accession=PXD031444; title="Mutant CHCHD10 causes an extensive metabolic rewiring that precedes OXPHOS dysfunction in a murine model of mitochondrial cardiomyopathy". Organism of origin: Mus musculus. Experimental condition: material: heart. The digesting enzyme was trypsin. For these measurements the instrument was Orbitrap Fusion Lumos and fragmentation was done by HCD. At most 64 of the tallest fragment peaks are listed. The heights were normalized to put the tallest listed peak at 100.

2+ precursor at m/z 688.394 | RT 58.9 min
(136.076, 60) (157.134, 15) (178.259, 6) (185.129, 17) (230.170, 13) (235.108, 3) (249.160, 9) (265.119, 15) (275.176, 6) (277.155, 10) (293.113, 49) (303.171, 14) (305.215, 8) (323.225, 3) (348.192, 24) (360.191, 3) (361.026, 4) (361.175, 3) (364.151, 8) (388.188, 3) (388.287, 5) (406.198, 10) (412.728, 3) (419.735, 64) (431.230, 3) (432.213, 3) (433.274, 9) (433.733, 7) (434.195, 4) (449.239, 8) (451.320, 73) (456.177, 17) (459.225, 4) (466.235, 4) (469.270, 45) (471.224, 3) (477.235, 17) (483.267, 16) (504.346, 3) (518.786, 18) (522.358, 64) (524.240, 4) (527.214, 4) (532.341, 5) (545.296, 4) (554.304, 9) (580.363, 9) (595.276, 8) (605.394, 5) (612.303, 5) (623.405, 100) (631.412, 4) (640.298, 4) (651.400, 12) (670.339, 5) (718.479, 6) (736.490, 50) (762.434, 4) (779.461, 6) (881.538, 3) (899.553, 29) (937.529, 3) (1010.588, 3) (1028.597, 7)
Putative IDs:
1. ALYEYLTAK[TMTpro], very strong, 99%
PTMs: a TMTpro tag on K9
Calculated monoisotopic mass: 1374.7720 Da
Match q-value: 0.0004
Source protein: Leucine-rich PPR motif-containing protein, mitochondrial (Lrpprc, Q6PB66)
Residues: 1337-1345
Neutral mass: 1374.773 Da
Order not shown by the fragments: A1-L2
Interpreted peaks: imm. Y at 136.076 | a2 at 157.134 | b2 at 185.129 | internal LY-CO at 249.160 | internal YE-CO at 265.119 | internal LY at 277.155 | internal YE at 293.113 | intact tag at 305.215 | b3 at 348.192 | internal LYE-H2O at 388.188 | internal LYE at 406.198 | a4 at 449.239 | y1 at 451.320 | internal YEY at 456.177 | b4-H2O at 459.225 | b4 at 477.235 | y2-H2O at 504.346 | y2 at 522.358 | y3-H2O at 605.394 | a5 at 612.303 | y3 at 623.405 | b5 at 640.298 | y4-H2O at 718.479 | y4 at 736.490 | y5-H2O at 881.538 | y5 at 899.553 | y6-H2O at 1010.588 | y6 at 1028.597